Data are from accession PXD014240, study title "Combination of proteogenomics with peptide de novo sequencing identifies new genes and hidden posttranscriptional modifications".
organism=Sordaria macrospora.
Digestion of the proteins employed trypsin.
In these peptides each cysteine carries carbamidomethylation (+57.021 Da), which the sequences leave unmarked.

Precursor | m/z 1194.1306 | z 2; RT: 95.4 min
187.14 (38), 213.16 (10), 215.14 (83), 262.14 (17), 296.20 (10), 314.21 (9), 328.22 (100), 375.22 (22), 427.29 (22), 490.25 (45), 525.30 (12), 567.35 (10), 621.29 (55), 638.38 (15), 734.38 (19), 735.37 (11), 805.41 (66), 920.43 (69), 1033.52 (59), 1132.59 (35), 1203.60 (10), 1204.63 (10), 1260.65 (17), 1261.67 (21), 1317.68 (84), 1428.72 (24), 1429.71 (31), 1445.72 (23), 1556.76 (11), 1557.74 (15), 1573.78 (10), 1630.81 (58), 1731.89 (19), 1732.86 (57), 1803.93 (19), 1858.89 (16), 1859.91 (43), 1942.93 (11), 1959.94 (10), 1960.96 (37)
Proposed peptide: TILVTGATGQQGGAVIDALMDLDK (near certain, 99%)
Modified residues: none
Elemental formula: C102H175N27O36S
Calculated monoisotopic mass: 2386.2414 Da
Mass error: +2.2 ppm
Matched intensity: 84%
Bonds covered: 18 of 23
From protein: NmrA-like domain-containing protein (SMACR_07756, A0A8S8ZQV8)
Location: 14-37
Protein's organism: Sordaria macrospora
Observed mass: 2386.247 Da
Assigned peaks:
187.14 38 a(2)
213.16 10 int(LV)
215.14 83 b(2)
262.14 17 y(2)
296.20 10 int(LVT-H2O)
314.21 9 int(LVT)
328.22 100 b(3)
375.22 22 y(3)
427.29 22 b(4)
490.25 45 y(4)
525.30 12 ?
567.35 10 b(6)-H2O
621.29 55 y(5)
638.38 15 b(7)-H2O
734.38 19 y(6)
735.37 11 ?
805.41 66 y(7)
920.43 69 y(8)
1033.52 59 y(9)
1132.59 35 y(10)
1203.60 10 ?
1204.63 10 ?
1260.65 17 y(12)
1261.67 21 ?
1317.68 84 y(13)
1428.72 24 y(14)-NH3
1429.71 31 y(14)-NH3 M+1
1445.72 23 y(14)
1556.76 11 y(15)-NH3
1557.74 15 ?
1573.78 10 y(15)
1630.81 58 y(16)
1731.89 19 ?
1732.86 57 ?
1803.93 19 ?
1858.89 16 ?
1859.91 43 y(19)
1942.93 11 y(20)-H2O
1959.94 10 ?
1960.96 37 y(20)